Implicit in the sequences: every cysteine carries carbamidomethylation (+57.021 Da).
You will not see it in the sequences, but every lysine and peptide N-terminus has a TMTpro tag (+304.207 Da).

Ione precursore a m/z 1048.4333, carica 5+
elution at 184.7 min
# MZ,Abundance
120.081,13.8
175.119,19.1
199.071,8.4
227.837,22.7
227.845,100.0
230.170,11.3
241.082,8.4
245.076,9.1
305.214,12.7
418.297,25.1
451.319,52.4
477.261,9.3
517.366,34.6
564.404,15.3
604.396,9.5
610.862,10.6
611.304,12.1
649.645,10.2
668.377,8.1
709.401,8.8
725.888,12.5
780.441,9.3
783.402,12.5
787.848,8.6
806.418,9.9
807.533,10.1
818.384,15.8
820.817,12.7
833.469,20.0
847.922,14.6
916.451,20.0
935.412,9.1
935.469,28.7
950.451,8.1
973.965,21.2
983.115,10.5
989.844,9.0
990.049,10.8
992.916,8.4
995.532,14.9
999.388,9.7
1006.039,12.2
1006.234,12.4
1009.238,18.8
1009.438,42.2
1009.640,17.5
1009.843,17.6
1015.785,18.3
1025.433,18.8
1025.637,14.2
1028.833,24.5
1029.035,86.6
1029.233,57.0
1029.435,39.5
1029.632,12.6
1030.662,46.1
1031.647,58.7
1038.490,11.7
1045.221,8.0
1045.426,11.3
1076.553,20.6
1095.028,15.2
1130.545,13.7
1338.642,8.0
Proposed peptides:
* LVSNDNEFDS[Phospho]DEDEHS[Phospho]DS[Phospho]GNDLALEDHEDDDEEELLKR - moderate, 70%
Measured neutral mass: 5237.130 Da
Ions assigned: {"175.119": "y1", "610.862": "y7++", "668.377": "y8++", "725.888": "y9++", "783.402": "y10++", "847.922": "y11++", "916.451": "y12++", "611.304": "y12+++", "973.965": "y13++", "649.645": "y13+++", "1038.490": "y14++", "1095.028": "y15++", "1130.545": "y16++", "418.297": "b1", "517.366": "b2", "604.396": "b3", "833.469": "b5", "1076.553": "b7", "1338.642": "b9", "1028.833": "precursor-H3PO4^5", "120.081": "Imm-F", "305.214": "intact tag", "1029.035": "precursor-H3PO4^5 M+1", "1029.233": "precursor-H3PO4^5 M+2", "1029.435": "precursor-H3PO4^5 M+3"}

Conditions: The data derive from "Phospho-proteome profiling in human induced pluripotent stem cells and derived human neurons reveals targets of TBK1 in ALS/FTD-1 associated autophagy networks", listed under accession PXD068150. The sample was taken from Homo sapiens. Recorded for this sample: method: TMTpro 18-plex, Orbitrap HCD MS2. The digest was prepared with trypsin. Acquired with HCD fragmentation.